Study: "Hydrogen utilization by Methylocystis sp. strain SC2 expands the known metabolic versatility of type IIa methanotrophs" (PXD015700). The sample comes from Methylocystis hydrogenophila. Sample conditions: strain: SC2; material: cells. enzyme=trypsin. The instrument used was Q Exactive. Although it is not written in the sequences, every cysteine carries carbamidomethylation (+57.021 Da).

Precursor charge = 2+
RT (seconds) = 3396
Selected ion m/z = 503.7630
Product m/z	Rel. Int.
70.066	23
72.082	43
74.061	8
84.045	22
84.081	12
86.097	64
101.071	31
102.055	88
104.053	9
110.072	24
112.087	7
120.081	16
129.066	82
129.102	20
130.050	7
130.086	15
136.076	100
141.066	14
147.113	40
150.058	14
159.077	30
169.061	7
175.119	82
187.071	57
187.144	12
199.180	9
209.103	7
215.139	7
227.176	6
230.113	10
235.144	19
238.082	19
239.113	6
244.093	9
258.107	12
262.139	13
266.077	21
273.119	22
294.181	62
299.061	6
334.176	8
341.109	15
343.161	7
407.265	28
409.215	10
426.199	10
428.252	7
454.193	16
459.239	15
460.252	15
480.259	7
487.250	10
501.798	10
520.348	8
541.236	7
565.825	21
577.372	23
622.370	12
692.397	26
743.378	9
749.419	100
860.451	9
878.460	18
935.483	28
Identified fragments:
m/z 749.419: y7
m/z 102.055: Imm-E
m/z 129.066: b2
m/z 86.097: Imm-L/I
m/z 294.181: y2
m/z 147.113: y1
m/z 101.071: a2
m/z 407.265: y3
m/z 935.483: y9
m/z 692.397: y6
m/z 577.372: y5
m/z 84.045: Imm-E-18
m/z 129.102: y1-18
m/z 878.460: y8
m/z 120.081: Imm-F
m/z 459.239: y9-18(2+)
m/z 130.086: y1-17
m/z 258.107: b3
m/z 84.081: Imm-K-17
m/z 230.113: a3
m/z 244.093: internal GEG
m/z 860.451: y8-18
m/z 520.348: y4
m/z 343.161: internal GDGL
Interpretation: AGEGDGLLFK
Conf.: 0.99
Modifications: none
Molecular formula: C45H71N11O15
Calculated monoisotopic mass: 1005.5131 Da
Error: -1.7 ppm
Share of listed intensity explained: 50%
From protein: Protein-export protein SecB (secB, A0ABX6EHH8)
Protein positions: 75-84
Order taken from the database: none